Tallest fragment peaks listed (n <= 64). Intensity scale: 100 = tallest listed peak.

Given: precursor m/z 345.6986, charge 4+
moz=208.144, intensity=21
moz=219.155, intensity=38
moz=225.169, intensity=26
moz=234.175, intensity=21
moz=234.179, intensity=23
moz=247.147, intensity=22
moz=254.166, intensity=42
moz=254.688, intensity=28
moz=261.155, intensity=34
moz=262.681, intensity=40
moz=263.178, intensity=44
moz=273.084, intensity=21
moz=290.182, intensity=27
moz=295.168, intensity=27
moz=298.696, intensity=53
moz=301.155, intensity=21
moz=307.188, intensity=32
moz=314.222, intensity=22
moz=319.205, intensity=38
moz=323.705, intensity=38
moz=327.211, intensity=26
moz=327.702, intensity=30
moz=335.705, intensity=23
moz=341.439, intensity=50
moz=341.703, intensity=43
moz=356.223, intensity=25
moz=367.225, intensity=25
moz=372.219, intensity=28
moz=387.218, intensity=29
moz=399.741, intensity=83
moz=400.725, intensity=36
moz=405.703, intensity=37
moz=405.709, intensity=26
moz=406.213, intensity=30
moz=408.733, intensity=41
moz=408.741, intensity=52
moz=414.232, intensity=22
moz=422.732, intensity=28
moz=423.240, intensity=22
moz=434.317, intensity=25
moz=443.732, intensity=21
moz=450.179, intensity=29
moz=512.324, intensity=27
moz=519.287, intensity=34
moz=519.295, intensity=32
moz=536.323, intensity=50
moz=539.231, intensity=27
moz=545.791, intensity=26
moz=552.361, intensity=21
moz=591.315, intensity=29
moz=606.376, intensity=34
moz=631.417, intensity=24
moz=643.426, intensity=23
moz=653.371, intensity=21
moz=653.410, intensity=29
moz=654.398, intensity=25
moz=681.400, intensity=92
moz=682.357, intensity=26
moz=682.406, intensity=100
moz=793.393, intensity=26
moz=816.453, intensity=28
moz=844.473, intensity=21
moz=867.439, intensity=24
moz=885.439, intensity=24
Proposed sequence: RKPLGEYFNKK [highly likely]
Mods: none
Chemical formula: C64H102N18O16
Calculated mass: 1378.7721 Da
Matched intensity: 23%
From protein: Pyruvate synthase subunit PorB (NEF87_002422, A0ABY6HTD5)
Location: 263-273
Taxon: Candidatus Lokiarchaeum
Residues the ladder does not order: R1-L4, F8-K11
Fragment annotation: {"341.439": "prec-NH3⁴⁺", "372.219": "y3-NH3", "405.709": "y6-H2O²⁺", "414.232": "b7-NH3²⁺", "422.732": "b7²⁺", "519.295": "y4-NH3", "536.323": "y4", "552.361": "b5", "653.410": "a6", "681.400": "b6", "682.357": "y5-NH3", "844.473": "b7", "867.439": "y7-H2O", "885.439": "y7"}

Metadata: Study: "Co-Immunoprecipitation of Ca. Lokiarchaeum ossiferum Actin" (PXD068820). In terms of species, the sample is from Candidatus Lokiarchaeum ossiferum. The sample: material: formaldehyde-crosslinked cell lysate; treatment: anti-Lokiactin antibody pull-down; extract: immunoprecipitation, on-bead digest. Digestion of the proteins employed trypsin. The instrument was timsTOF HT.